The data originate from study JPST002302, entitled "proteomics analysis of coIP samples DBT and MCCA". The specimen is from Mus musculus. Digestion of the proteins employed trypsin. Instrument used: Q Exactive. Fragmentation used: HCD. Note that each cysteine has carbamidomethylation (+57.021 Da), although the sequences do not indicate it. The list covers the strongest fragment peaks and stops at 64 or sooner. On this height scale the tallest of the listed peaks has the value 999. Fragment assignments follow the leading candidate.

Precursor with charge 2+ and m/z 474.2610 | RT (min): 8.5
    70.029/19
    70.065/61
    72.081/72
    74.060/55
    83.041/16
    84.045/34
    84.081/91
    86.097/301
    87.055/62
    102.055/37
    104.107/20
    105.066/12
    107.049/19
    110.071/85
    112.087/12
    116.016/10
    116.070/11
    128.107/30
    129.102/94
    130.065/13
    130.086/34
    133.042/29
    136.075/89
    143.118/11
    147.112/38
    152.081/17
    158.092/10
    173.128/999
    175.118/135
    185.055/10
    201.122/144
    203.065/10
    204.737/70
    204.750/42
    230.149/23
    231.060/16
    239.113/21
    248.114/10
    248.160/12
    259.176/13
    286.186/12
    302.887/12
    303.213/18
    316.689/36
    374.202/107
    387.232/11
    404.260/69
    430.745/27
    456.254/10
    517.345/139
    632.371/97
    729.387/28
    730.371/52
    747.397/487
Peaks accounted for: 74.060 = immonium T, 84.081 = immonium K-NH3, 86.097 = immonium L/I, 112.087 = immonium R-NH3, 158.092 = y1-NH3, 173.128 = a2, 175.118 = y1, 201.122 = b2, 203.065 = internal N[Deamidated]D-CO, 230.149 = internal TK, 231.060 = internal N[Deamidated]D, 259.176 = y4(2+), 286.186 = y2-NH3, 303.213 = y2, 316.689 = y5(2+), 374.202 = y6(2+), 387.232 = y3-NH3, 404.260 = y3, 430.745 = y7(2+), 517.345 = y4, 632.371 = y5, 729.387 = y6-H2O, 730.371 = y6-NH3, 747.397 = y6
Proposed sequence: SLN[Deamidated]DITKR
ID confidence: 99%
Mods: deamidation on N3 | Formula: C39H70N12O15 | Calculated mass: 946.5084 Da | Precursor error: -1.0 ppm | Explained intensity: 74% | Bonds covered: 7 of 7 | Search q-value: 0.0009 | Organism: Mus musculus | Measured neutral mass: 946.507 Da | Residues the ladder does not order: none